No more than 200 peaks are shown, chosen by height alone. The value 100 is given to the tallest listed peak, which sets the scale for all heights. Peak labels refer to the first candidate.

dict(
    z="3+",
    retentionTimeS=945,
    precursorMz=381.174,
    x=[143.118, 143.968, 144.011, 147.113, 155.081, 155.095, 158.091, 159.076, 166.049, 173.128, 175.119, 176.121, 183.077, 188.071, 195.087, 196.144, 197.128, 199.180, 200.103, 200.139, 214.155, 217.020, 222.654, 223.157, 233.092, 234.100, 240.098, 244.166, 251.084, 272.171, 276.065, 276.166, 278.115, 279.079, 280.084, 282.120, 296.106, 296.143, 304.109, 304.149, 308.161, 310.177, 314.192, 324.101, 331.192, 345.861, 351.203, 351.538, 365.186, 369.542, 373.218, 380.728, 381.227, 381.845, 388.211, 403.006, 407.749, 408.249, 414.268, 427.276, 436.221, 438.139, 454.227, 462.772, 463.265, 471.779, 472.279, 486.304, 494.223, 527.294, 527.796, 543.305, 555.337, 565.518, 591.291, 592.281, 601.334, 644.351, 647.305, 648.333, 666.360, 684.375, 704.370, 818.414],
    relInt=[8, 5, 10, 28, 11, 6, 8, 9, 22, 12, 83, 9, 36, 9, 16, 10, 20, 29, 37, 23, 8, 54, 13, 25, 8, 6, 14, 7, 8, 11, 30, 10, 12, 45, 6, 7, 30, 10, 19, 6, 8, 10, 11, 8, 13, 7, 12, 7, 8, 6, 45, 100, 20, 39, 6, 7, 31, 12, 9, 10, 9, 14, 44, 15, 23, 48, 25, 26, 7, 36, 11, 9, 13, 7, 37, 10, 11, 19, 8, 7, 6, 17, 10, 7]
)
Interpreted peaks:
m/z 147.113: y1
m/z 296.106: a2
m/z 296.143: y5^2
m/z 310.177: y2
m/z 324.101: b2
m/z 436.221: y4-H2O
m/z 438.139: b3
m/z 454.227: y4
m/z 591.291: y5
m/z 704.370: y6
m/z 818.414: y7
Best match: C[+57.0215]YNIHGSYK [99%]
Share of listed intensity explained: 14%
Bond coverage: 6 of 8
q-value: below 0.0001
Precursor neutral mass: 1140.500 Da
Stretches of unproven order: C1-Y2, G6-S7

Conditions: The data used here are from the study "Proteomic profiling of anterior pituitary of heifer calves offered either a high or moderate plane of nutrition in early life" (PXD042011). Species of origin: Bos taurus. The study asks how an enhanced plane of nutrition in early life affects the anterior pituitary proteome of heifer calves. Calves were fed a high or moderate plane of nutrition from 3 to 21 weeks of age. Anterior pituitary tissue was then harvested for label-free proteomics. Conditions of this sample: material: anterior pituitary; time: 21 weeks of age. The digest was prepared with trypsin. Fragmentation was carried out by HCD, with Q Exactive HF as the instrument.